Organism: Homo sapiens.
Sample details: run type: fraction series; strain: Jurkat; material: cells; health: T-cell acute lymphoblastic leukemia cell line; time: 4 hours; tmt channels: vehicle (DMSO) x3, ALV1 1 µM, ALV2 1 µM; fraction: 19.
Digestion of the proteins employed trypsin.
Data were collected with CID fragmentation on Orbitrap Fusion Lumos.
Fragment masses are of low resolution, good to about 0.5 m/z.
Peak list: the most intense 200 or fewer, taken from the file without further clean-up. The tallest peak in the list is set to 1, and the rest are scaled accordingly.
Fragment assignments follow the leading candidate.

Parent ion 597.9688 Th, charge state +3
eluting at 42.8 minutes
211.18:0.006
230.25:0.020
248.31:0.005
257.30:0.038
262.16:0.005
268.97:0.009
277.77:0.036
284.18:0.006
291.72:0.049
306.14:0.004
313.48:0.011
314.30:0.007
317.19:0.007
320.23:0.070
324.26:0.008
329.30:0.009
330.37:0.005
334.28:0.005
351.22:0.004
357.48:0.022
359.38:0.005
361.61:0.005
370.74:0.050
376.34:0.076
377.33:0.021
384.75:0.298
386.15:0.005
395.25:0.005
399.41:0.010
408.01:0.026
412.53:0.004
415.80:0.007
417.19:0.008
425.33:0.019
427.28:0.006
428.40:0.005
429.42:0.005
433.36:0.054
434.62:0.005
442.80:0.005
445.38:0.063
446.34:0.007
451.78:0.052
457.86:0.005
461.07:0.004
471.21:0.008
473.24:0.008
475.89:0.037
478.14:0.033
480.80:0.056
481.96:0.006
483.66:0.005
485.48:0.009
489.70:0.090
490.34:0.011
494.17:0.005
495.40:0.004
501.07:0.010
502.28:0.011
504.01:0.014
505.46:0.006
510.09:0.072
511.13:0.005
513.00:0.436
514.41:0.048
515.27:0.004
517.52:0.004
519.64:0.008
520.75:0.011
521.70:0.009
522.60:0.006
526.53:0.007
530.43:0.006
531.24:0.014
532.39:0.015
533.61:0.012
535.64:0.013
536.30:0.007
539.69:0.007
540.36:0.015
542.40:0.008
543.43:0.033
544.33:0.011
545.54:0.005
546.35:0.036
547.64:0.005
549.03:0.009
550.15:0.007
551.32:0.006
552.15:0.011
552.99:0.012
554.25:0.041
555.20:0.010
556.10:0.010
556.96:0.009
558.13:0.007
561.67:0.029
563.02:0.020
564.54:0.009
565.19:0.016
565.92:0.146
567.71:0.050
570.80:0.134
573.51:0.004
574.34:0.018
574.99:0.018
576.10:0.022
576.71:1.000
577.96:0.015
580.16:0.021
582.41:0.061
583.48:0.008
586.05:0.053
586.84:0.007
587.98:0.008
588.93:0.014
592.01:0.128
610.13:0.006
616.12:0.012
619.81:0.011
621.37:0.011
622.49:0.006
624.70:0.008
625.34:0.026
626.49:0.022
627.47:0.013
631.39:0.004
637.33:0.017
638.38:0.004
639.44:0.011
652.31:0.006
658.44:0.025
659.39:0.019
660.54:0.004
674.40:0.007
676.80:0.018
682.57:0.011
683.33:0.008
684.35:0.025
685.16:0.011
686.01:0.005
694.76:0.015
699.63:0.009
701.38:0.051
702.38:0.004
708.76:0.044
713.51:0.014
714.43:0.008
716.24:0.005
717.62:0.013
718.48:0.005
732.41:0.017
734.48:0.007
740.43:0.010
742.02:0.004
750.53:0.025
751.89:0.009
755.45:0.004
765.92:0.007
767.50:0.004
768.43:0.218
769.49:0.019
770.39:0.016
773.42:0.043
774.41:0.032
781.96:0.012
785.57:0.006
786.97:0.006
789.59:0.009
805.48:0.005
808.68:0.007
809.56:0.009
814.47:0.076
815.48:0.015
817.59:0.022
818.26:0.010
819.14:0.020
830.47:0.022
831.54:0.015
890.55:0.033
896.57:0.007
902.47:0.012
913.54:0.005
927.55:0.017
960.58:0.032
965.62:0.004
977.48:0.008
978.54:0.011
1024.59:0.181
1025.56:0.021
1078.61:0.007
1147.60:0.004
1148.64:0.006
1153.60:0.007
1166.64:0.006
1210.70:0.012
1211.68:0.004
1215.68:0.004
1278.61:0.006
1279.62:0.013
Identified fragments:
ion	m/z
y4	554.25
y4²⁺	277.77
y5	701.38
y6	814.47
y6²⁺	408.01
y8	1024.59
y8²⁺	513.00
b2	445.38
b3	582.41
b3²⁺	291.72
b4²⁺	320.23
b5	768.43
b5²⁺	384.75
b6²⁺	433.36
b7²⁺	489.70
b8²⁺	546.35
b5-H2O	750.53
b7-H2O	960.58
parent-H2O³⁺	592.01
b2 iso1	446.34
y4 iso1	555.20
b3 iso1	583.48
y5 iso1	702.38
b5 iso1	769.49
y6 iso1	815.48
y8 iso1	1025.56
First choice: [TMT6plex]-SQHGEPLLM[Oxidation]EYSR
P(correct): 0.99
Not ruled out: none
Chemical formula: C74[13C]4H123N20[15N]O25S
Calculated mass: 1790.8824 Da
Precursor mass error: +1.2 ppm
Matched intensity: 37%
Backbone bonds with an ion: 8 of 12
Species: Homo sapiens
Measured neutral mass: 1790.885 Da
Stretches of unproven order: S1-Q2, E10-R13